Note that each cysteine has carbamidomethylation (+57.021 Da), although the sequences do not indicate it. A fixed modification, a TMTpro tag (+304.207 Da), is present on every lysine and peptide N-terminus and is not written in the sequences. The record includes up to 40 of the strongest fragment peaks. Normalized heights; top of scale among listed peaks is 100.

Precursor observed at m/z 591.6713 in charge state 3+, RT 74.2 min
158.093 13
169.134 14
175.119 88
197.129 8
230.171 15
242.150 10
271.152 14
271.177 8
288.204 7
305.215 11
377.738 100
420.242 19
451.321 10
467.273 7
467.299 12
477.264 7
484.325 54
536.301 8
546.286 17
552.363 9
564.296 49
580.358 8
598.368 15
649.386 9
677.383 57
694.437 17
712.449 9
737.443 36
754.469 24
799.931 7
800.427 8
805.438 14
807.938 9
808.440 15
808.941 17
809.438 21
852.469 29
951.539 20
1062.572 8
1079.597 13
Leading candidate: DGSLQVDGGRPVLR (confident, 99%)
Elemental formula: C69[13C]7H130N22[15N]2O24; Bond coverage: 9 of 13; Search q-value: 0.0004
Peak labels: y1-NH3+ = 158.093; internal PV-CO = 169.134; y1+ = 175.119; internal PV = 197.129; internal LQ = 242.150; internal GGR = 271.152; y2-NH3+ = 271.177; y2+ = 288.204; cleaved tag = 305.215; y7++ = 377.738; b1+ = 420.242; y4-NH3+ = 467.299; b2+ = 477.264; y4+ = 484.325; a3+ = 536.301; b3-H2O+ = 546.286; b3+ = 564.296; a4+ = 649.386; b4+ = 677.383; y7-NH3+ = 737.443; y7+ = 754.469; b5+ = 805.438; y8-NH3+ = 852.469; y9-NH3+ = 951.539; y10-NH3+ = 1079.597

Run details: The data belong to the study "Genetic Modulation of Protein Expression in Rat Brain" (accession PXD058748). The material is from Rattus norvegicus. Sample conditions: material: whole brain. The digesting enzyme was trypsin. The spectra come from Orbitrap Fusion, and fragmentation was by HCD.